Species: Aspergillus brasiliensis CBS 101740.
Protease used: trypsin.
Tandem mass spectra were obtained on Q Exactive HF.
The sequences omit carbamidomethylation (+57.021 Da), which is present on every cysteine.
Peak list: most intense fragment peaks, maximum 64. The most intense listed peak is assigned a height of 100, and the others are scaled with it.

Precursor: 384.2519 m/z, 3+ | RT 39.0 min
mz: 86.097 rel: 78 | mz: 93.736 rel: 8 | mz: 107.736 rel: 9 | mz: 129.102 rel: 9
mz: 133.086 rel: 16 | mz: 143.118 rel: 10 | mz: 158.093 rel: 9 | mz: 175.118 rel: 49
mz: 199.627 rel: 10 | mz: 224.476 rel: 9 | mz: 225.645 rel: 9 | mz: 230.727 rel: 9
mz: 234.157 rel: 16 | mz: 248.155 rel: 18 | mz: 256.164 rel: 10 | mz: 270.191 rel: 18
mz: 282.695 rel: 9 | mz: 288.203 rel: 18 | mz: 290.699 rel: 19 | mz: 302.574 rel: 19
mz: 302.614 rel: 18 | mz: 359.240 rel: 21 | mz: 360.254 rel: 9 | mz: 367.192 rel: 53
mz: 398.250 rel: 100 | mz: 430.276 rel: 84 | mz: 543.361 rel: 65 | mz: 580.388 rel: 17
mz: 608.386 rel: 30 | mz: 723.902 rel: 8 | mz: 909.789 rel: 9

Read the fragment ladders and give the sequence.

The precursor at m/z 384.2519, charge 3+, has a neutral mass of 1149.734 Da.

Take water plus a proton (19.018) as the start and read the y series from the C-terminus:
y1 175.118: +156.100 = R
y2 288.203: +113.085 = L/I
y3 359.240: +71.037 = A
y4 430.276: +71.036 = A
y5 543.361: +113.085 = L/I
From: last y ion; to: whole peptide (MH+); difference: 607.38 = a gap, not read here

b ladder (N-terminus first), start = proton (1.007):
b2 270.191: +269.184 = possibly L/I + R (order not shown)
b3 398.250: +128.059 = Q
b5 608.386: +210.136 = possibly L/I + P (order not shown)

That gives (269.184 Da)Q(210.136 Da)LAALR; these steps do not settle the rest. Each L may be isoleucine.

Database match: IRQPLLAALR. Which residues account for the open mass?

269.184 Da is IR, whose residues add up to 269.185.
210.136 Da is PL, whose residues add up to 210.137.
The whole peptide comes to 1149.735 Da, against 1149.734 measured.

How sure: 0.99
Peak annotations: imm L/I = 86.097, y1-NH3 = 158.093, y1 = 175.118, b3 2+ = 199.627, b4 2+ = 248.155, int LAA = 256.164, b2 = 270.191, y2 = 288.203, y3 = 359.240, b3 = 398.250, y4 = 430.276, y5 = 543.361, a5 = 580.388, b5 = 608.386